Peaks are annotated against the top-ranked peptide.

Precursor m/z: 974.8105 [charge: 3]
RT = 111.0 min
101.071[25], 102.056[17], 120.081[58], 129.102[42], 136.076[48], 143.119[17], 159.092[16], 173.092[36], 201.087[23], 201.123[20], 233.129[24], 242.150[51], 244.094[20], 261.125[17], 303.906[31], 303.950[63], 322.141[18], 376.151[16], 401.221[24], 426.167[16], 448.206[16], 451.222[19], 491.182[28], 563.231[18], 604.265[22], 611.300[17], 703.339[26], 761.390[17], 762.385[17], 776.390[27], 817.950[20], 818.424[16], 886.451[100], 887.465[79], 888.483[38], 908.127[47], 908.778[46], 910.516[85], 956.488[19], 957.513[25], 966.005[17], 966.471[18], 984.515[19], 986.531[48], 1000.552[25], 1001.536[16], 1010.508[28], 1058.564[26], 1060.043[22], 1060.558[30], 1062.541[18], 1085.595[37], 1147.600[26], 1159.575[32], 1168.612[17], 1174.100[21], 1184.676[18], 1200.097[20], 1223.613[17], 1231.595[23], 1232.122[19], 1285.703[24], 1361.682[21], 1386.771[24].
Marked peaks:
* 448.21 = y4
* 563.23 = y5
* 886.45 = y8
* 1010.51 = y18++
* 1060.04 = y19++
* 1174.10 = y21++
* 1361.68 = y24++
* 201.09 = b2
* 129.10 = y1-H2O
* 173.09 = a2
* 376.15 = internal PYD
* 604.27 = internal PYDDI
* 611.30 = internal PLLDGD
* 102.06 = imm(E)
* 120.08 = imm(F)
* 136.08 = imm(Y)
Assignment: AEPYDDIVGETVEKTEFIPLLDGDEK (prob. 90%)
Modifications: none; Chemical formula: C130H200N28O48; Error: +0.9 ppm; Intensity explained: 28%; Protein: Microtubule-associated protein 4 (Map4, P27546); Location: 31-56; Taxon: Mus musculus; Precursor neutral mass: 2921.410 Da

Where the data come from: The biological source of the sample is Mus musculus. The protease here was trypsin. Acquisition: HCD on Q Exactive HF-X.